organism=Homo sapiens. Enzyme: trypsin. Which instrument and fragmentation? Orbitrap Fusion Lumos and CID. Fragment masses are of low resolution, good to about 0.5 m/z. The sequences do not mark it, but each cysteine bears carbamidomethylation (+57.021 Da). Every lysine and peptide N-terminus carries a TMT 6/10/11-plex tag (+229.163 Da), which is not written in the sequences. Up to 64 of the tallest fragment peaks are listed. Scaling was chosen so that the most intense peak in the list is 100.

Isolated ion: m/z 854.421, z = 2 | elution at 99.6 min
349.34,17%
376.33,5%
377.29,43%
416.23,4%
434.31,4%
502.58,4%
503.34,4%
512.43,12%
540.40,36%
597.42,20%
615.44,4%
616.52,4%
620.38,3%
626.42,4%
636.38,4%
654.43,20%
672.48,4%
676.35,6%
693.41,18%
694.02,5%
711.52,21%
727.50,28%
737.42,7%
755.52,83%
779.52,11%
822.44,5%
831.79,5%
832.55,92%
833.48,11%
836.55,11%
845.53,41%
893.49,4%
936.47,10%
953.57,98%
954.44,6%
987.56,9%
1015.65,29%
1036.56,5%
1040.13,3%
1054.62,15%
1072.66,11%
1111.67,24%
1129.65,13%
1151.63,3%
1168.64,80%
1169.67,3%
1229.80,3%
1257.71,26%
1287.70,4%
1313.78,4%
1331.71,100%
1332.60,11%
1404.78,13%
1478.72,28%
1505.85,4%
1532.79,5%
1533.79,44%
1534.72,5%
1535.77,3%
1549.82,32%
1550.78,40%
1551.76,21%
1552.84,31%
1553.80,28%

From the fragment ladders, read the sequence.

At charge 2+, a precursor m/z of 854.421 gives a neutral mass of 1706.827 Da.

Start at 19.018 (water plus a proton) and follow the y series from the C-terminus:
y(n) 693.41: +674.39 = an open gap
y(n) 953.57: +260.16 = maybe E + M, or F + L/I, or L/I + M(+15.99), or P + Y; order not shown
y(n) 1054.62: +101.05 = T
y(n) 1168.64: +114.02 = perhaps N, or G + G
y(n) 1331.71: +163.07 = Y
Subtract the last y ion from the whole peptide (MH+): 376.12 = F with the terminal +229.16

b series from the N-terminal end, starting value H+ (1.007):
b1 377.29: +376.28 = F with the terminal +229.16
b2 540.40: +163.11 = Y
b3 597.42: +57.02 = G
b4 654.43: +57.01 = G
b5 755.52: +101.09 = T
b7 1015.65: +260.13 = maybe E + M, or F + L/I, or L/I + M(+15.99), or P + Y; order not shown
b8 1072.66: +57.01 = G
b9 1129.65: +56.99 = G
b10 1257.71: +128.06 = Q
b11 1404.78: +147.07 = F
b12 1533.79: +129.01 = E
Gap between the last b ion and the whole peptide (MH+, less water): 156.03 = R

What the steps support is FYGGT<gap 260.13>GGQFER; they leave the rest open.

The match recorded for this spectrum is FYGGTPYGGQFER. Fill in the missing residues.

PY weighs 260.116, for the gap of 260.13.
Calculated mass 1706.826 Da; observed 1706.827 Da.

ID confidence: 99%
Marked peaks:
349.34 a1
377.29 b1
434.31 y3-NH3
512.43 a2
540.40 b2
597.42 b3
626.42 a4
654.43 b4
676.35 y6-NH3
693.41 y6
727.50 a5
737.42 b5-H2O
755.52 b5
845.53 precursor-H2O++
936.47 y8-NH3
953.57 y8
954.44 y8 M+1
987.56 a7
1015.65 b7
1036.56 y9-H2O
1054.62 y9
1072.66 b8
1111.67 y10 or b9-H2O
1129.65 b9
1151.63 y11-NH3
1168.64 y11
1169.67 y11 M+1
1229.80 a10
1257.71 b10
1313.78 y12-H2O
1331.71 y12
1332.60 y12 M+1
1404.78 b11
1505.85 a12
1533.79 b12
1534.72 b12 M+1